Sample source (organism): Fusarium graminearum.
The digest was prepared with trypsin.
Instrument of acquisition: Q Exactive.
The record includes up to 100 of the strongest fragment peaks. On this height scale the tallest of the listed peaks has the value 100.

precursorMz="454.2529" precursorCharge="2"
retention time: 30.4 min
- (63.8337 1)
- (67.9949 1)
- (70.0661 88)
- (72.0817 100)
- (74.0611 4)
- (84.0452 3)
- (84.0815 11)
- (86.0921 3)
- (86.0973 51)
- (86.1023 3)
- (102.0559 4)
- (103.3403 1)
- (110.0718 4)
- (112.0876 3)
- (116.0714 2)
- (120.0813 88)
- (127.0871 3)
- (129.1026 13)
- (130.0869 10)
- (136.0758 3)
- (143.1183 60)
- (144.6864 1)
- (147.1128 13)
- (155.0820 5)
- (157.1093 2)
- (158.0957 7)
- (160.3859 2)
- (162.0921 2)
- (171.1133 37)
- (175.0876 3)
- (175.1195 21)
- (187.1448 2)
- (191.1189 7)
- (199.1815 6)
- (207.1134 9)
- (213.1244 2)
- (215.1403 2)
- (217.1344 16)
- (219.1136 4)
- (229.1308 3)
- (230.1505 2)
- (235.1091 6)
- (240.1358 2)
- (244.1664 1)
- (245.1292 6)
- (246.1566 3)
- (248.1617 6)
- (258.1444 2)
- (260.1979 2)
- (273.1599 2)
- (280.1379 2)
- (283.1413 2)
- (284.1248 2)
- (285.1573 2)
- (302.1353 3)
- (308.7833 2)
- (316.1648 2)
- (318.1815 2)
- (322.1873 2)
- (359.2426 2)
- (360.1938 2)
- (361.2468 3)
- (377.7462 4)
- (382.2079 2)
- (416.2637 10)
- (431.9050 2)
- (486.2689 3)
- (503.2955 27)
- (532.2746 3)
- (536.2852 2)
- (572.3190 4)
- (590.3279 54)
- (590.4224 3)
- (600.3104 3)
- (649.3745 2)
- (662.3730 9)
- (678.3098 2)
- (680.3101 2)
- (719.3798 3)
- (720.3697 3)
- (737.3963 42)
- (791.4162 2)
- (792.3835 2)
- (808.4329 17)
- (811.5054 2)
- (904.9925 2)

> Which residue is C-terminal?
Residue: arginine (R).

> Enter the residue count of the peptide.
9 residues.

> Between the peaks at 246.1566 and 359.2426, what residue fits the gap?
Gap of 113.0860 observed, consistent with residue mass 113.0841 for leucine or isoleucine (L/I).

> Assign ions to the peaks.
175.1195 is y1; 246.1566 is y2; 359.2426 is y3; 416.2637 is y4; 503.2955 is y5; 590.3279 is y6; 737.3963 is y7; 808.4329 is y8; 171.1133 is b2; 318.1815 is b3; 157.1093 is y1-H2O; 229.1308 is y2-NH3; 486.2689 is y5-NH3; 572.3190 is y6-H2O; 719.3798 is y7-H2O; 720.3697 is y7-NH3; 360.1938 is y7-H2O 2+; 143.1183 is a2; 191.1189 is internal AF-CO; 207.1134 is internal FS-CO; 219.1136 is internal AF; 235.1091 is internal FS; 240.1358 is internal SGL-H2O; 258.1444 is internal SGL; 72.0817 is immonium V; 86.0973 is immonium L/I; 112.0876 is immonium R-NH3; 120.0813 is immonium F

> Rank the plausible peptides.
VAFSSGLAR
Confidence: very strong

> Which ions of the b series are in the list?
b2 and b3.

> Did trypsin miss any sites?
No.

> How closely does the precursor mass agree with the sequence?
Using the theoretical m/z of 454.2534, one obtains an error of -1.2 ppm.